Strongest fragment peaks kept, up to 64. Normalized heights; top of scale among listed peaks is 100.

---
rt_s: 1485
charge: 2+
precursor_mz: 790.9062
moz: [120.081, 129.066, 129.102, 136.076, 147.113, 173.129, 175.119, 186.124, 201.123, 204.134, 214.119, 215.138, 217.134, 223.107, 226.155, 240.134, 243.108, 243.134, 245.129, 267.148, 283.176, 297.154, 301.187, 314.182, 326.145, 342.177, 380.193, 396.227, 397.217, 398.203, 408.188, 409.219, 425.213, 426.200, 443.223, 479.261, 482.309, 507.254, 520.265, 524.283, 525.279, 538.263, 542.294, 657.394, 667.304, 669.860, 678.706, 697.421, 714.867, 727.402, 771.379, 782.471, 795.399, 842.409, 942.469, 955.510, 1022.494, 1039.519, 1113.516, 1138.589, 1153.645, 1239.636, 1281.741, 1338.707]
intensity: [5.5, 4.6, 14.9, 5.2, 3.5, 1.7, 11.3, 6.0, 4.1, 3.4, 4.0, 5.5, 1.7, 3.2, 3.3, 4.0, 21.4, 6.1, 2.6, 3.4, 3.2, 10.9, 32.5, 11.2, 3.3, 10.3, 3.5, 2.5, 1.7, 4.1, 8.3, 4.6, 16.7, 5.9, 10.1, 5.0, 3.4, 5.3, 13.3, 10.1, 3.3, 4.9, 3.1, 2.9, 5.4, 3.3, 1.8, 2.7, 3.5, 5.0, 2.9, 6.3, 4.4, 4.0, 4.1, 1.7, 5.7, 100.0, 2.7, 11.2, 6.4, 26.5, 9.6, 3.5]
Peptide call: GANVTVPFKEEAYR
Estimated confidence: 99%
Formula: C71H109N19O22; Theoretical neutral mass: 1579.7995 Da; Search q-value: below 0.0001; Measured neutral mass: 1579.798 Da; Residues whose order the peaks leave open: G1-A2, A12-Y13
Annotation: 1039.519 -> y8, 1239.636 -> y10, 243.108 -> b3, 425.213 -> b5-H2O, 520.265 -> y8²⁺, 175.119 -> y1, 314.182 -> a4, 1138.589 -> y9, 342.177 -> b4, 443.223 -> b5, 524.283 -> b6-H2O, 186.124 -> internal NV-CO, 426.200 -> b5-NH3, 1022.494 -> y8-NH3, 120.081 -> immonium F, 667.304 -> y5, 136.076 -> immonium Y, 538.263 -> y4, 409.219 -> y3, 129.066 -> b2, 795.399 -> y6, 201.123 -> internal VT, 942.469 -> y7, 214.119 -> internal NV, 1338.707 -> y11, 669.860 -> y11²⁺, 542.294 -> b6, 245.129 -> internal PF, 217.134 -> internal PF-CO, 173.129 -> internal VT-CO

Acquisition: The protease used was trypsin. Instrument for these spectra: Q Exactive.